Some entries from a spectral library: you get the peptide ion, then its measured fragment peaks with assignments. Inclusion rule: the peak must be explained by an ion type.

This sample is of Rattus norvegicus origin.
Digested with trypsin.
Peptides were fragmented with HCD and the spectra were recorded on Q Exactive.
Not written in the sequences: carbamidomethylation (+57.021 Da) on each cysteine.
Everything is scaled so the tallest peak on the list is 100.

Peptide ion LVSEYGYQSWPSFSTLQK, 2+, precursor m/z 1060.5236
147.113 10 y1
185.165 23 a2
213.160 26 b2
217.082 17 internal SE
258.147 8 y2-NH3
282.182 10 b3-H2O
429.233 13 b4
437.169 8 internal SEYG
471.292 12 y4-H2O
489.307 7 y4
576.331 15 y5
907.486 100 y8
1093.575 32 y9
1180.600 24 y10
1291.632 10 y11-NH3
1308.650 13 y11
1528.730 22 y13
How sure: almost certain

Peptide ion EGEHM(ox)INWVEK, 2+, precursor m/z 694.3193
147.113 90 y1
159.092 51 imm. W
258.144 100 y2-H2O
276.156 72 y2
375.224 25 y3
435.161 24 b4-H2O
453.172 23 b4
582.197 22 b5-H2O
600.206 14 b5
662.316 26 precursor-CH4SO++
675.341 20 y5
685.311 28 precursor-H2O++
685.815 33 precursor-NH3++
763.332 17 b7-CH4SO
788.424 32 y6
809.320 22 b7-H2O
827.333 23 b7
871.465 26 y7-CH4SO
935.467 31 y7
949.416 19 b8-CH4SO
995.396 19 b8-H2O
1013.417 33 b8
1048.487 18 b9-CH4SO
How sure: almost certain

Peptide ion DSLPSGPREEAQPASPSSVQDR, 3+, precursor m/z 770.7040
141.102 18 internal PA-CO
157.097 10 internal PS-CO
158.091 4 y1-NH3
169.097 23 internal PA
175.072 9 a2
175.119 34 y1
185.056 6 b2-H2O
185.093 10 internal PS
203.067 15 b2
226.116 5 internal QP
228.134 7 internal VQ
256.129 27 internal PAS
298.139 32 b3-H2O
316.146 4 b3
418.206 5 y3
517.274 5 y4
522.260 12 y10++
604.303 12 y5
691.337 17 y6
753.344 6 b15-NH3++
788.389 97 y7
875.422 68 y8
946.460 24 y9
997.978 18 y19++
1043.511 100 y10
1068.504 8 b10
1139.532 22 b11
1239.593 15 a12
1267.587 63 b12
How sure: almost certain